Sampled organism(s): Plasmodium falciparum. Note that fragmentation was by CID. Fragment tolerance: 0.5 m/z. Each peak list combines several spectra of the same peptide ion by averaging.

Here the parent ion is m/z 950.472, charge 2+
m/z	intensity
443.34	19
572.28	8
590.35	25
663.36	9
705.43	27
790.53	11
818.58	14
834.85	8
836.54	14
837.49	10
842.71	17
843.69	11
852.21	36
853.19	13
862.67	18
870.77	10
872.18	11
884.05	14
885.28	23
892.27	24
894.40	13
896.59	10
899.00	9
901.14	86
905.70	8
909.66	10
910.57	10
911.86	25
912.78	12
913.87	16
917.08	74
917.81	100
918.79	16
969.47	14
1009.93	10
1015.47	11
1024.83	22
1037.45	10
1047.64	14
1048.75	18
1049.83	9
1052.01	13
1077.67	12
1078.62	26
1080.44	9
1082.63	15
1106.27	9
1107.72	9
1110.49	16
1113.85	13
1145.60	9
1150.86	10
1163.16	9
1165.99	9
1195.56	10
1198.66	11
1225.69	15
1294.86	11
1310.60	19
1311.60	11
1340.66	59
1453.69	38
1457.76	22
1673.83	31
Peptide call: IIGYIDDYEIDFPQAK
Confidence in the match: confident, 99%
Mods: none | Molecular formula: C89H130N18O28 | Theoretical neutral mass: 1898.9302 Da
Marked peaks:
443.34	19	y4
572.28	8	y5-H2O
590.35	25	y5
663.36	9	?
705.43	27	y6
790.53	11	b7
818.58	14	y7
834.85	8	?
836.54	14	?
837.49	10	?
842.71	17	?
843.69	11	?
852.21	36	?
853.19	13	?
862.67	18	?
870.77	10	?
872.18	11	?
884.05	14	?
885.28	23	?
892.27	24	?
894.40	13	?
896.59	10	?
899.00	9	?
901.14	86	?
905.70	8	?
909.66	10	?
910.57	10	?
911.86	25	?
912.78	12	?
913.87	16	?
917.08	74	?
917.81	100	?
918.79	16	?
969.47	14	?
1009.93	10	?
1015.47	11	?
1024.83	22	?
1037.45	10	?
1047.64	14	?
1048.75	18	?
1049.83	9	?
1052.01	13	?
1077.67	12	?
1078.62	26	?
1080.44	9	?
1082.63	15	b9
1106.27	9	?
1107.72	9	?
1110.49	16	y9
1113.85	13	?
1145.60	9	?
1150.86	10	?
1163.16	9	?
1165.99	9	?
1195.56	10	b10
1198.66	11	?
1225.69	15	y10
1294.86	11	?
1310.60	19	b11
1311.60	11	b11 iso1
1340.66	59	y11
1453.69	38	y12
1457.76	22	b12
1673.83	31	y14